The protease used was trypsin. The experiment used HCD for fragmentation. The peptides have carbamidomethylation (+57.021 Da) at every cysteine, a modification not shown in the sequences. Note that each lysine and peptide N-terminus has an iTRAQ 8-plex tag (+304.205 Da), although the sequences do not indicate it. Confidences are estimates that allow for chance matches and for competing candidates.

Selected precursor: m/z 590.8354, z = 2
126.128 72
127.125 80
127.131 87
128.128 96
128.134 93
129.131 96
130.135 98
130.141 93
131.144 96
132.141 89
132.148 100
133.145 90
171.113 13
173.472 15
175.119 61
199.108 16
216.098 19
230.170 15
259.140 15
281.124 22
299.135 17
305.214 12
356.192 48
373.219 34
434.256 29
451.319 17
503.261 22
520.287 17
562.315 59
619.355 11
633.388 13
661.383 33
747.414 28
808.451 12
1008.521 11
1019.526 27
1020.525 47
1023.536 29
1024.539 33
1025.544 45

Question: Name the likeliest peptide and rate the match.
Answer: EQVFPTR
Conf.: 99%

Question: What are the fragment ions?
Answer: 175.119 (y1) | 373.219 (y3) | 520.287 (y4) | 619.355 (y5) | 747.414 (y6) | 434.256 (b1) | 562.315 (b2) | 661.383 (b3) | 808.451 (b4) | 259.140 (y2-17) | 356.192 (y3-17) | 503.261 (y4-17) | 633.388 (a3) | 305.214 (intact tag)